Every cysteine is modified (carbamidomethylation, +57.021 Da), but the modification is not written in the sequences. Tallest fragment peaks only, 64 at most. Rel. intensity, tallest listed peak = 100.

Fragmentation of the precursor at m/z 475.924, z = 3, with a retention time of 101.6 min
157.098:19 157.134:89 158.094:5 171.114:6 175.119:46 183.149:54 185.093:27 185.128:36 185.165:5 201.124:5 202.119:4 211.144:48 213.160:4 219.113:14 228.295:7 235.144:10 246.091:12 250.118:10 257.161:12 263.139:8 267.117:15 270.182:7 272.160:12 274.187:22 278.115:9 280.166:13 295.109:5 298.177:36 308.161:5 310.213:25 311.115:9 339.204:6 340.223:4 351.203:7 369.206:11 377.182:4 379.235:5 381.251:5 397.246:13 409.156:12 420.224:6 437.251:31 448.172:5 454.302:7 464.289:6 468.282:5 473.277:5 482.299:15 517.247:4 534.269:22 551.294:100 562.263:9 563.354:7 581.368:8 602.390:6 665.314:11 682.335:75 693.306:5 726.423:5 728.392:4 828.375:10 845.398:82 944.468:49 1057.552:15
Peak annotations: y1 +R (175.12), y2 +V (274.19), y3 +Y (437.25), y4 +N (551.29), y5 +M (682.34), y6 +Y (845.40), y7 +V (944.47), y8 +I (1057.55), b2 +AL (185.13), b3 +S (272.16), b5 +PI (482.30), b6 +V (581.37), y1-NH3 (158.09), y2-NH3 (257.16), y3-NH3 (420.22), y4-NH3 (534.27), y5-NH3 (665.31), y6-NH3 (828.38), b4-H2O (351.20), b5-H2O (464.29), b6-H2O (563.35), b7-H2O (726.42), a2 (157.13), a5 (454.30), internal SP-CO (157.10), internal PI-CO (183.15), internal SP (185.09), internal IV-CO (185.17), internal LS (201.12), internal PI (211.14), internal IV (213.16), internal VY-CO (235.14), internal MN (246.09), internal NY-CO (250.12), internal VY (263.14), internal YM-CO (267.12), internal NY (278.12), internal LSP-H2O (280.17), internal YM (295.11), internal LSP (298.18), internal PIV (310.21), internal NYV (377.18), internal SPIV (397.25), internal YMN (409.16), internal PIVY (473.28)
Peptide call: ALSPIVYMNYVR 99%
Formula: C66H104N16O17S; Theoretical neutral mass: 1424.7486 Da; Intensity explained: 89%; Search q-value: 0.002; Neutral mass: 1424.750 Da; Peptide ends: one end was not made by the enzyme; Order not fixed by the main ion series: A1-L2

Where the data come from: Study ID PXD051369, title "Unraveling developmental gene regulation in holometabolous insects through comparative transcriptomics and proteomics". Source species: Bombyx mori. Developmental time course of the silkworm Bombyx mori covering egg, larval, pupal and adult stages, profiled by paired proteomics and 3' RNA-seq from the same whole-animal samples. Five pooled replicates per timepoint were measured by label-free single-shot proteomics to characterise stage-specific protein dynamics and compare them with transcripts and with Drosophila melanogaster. Recorded for this sample: material: whole animal; time: egg, freshly laid (white); stage: egg. Enzymatic digestion was performed using trypsin. Fragmentation by HCD; spectra measured on Orbitrap Exploris 480.